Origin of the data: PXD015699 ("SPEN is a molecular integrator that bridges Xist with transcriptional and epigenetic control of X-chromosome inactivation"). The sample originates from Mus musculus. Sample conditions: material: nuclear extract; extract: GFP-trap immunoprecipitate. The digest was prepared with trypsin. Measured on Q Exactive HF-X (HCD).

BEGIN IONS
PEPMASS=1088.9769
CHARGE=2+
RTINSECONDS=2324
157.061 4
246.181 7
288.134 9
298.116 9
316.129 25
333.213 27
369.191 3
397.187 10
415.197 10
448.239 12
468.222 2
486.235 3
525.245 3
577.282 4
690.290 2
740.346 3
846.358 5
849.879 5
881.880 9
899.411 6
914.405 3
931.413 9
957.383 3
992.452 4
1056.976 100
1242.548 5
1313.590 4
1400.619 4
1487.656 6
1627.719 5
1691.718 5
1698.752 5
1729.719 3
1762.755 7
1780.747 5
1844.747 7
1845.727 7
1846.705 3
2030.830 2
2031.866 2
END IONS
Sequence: VMSSSNPDLTGSHCAADEEVK (tentative)
Precursor neutral mass: 2175.939 Da
Fragment matches: y2 (246.181), b9 (931.413), b13 (1313.590), b20 (2030.830), y8-H2O (846.358), b9-NH3 (914.405), b19-H2O(2+) (957.383)